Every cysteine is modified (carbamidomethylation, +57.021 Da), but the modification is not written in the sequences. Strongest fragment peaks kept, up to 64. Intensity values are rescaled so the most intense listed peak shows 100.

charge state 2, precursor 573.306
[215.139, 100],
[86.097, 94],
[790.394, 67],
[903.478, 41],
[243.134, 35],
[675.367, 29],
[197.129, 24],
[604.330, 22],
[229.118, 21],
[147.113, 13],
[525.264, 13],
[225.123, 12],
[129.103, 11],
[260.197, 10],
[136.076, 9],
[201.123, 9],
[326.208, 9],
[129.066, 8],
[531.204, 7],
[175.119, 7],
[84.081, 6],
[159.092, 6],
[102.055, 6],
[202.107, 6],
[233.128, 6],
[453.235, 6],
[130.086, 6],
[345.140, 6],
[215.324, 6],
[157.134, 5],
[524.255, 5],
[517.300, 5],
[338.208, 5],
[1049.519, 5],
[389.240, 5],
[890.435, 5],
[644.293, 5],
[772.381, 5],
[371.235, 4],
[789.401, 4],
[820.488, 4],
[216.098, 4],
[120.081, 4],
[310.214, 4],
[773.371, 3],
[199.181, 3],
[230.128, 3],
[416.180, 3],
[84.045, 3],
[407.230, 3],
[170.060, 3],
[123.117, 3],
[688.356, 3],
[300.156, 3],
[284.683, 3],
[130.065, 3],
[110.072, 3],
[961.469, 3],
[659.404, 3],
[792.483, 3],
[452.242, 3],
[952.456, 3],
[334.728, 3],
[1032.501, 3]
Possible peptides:
1. EIIDASQELK | 0.99
PTMs: none
Elemental formula: C49H84N12O19
Intensity explained: 74%
Backbone bonds with an ion: 8 of 9
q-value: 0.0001
Observed mass: 1144.597 Da
Residues the ladder does not order: E1-I2
Fragment assignments:
[215.139, 100] a2,
[86.097, 94] L/I immonium,
[790.394, 67] y7,
[903.478, 41] y8,
[243.134, 35] b2,
[675.367, 29] y6,
[197.129, 24] unknown,
[604.330, 22] y5,
[229.118, 21] internal ID,
[147.113, 13] y1,
[525.264, 13] unknown,
[225.123, 12] b2-H2O,
[129.103, 11] y1-H2O,
[260.197, 10] y2,
[136.076, 9] unknown,
[201.123, 9] internal ID-CO,
[326.208, 9] unknown,
[129.066, 8] unknown,
[531.204, 7] unknown,
[175.119, 7] unknown,
[84.081, 6] K-NH3 immonium,
[159.092, 6] unknown,
[102.055, 6] a1,
[202.107, 6] unknown,
[233.128, 6] unknown,
[453.235, 6] b4-H2O,
[130.086, 6] y1-NH3,
[345.140, 6] internal SQE,
[215.324, 6] unknown,
[157.134, 5] unknown,
[524.255, 5] unknown,
[517.300, 5] y4,
[338.208, 5] b3-H2O,
[1049.519, 5] unknown,
[389.240, 5] y3,
[890.435, 5] unknown,
[644.293, 5] unknown,
[772.381, 5] y7-H2O,
[371.235, 4] unknown,
[789.401, 4] unknown,
[820.488, 4] unknown,
[216.098, 4] internal SQ,
[120.081, 4] unknown,
[310.214, 4] unknown,
[773.371, 3] y7-NH3,
[199.181, 3] unknown,
[230.128, 3] unknown,
[416.180, 3] internal ASQE,
[84.045, 3] E-H2O immonium,
[407.230, 3] unknown,
[170.060, 3] unknown,
[123.117, 3] unknown,
[688.356, 3] unknown,
[300.156, 3] internal IDA,
[284.683, 3] unknown,
[130.065, 3] unknown,
[110.072, 3] unknown,
[961.469, 3] unknown,
[659.404, 3] unknown,
[792.483, 3] unknown,
[452.242, 3] y8²⁺,
[952.456, 3] unknown,
[334.728, 3] unknown,
[1032.501, 3] unknown

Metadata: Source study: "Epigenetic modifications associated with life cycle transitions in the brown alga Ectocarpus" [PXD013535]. The sample was sourced from Ectocarpus siliculosus. Recorded for this sample: strain: Ec32; material: histones from isolated nuclei; extract: acid-extracted histones, SDS-PAGE gel band, protease digest. Cleavage enzyme: trypsin. Instrument = Q Exactive HF-X; fragmentation = HCD.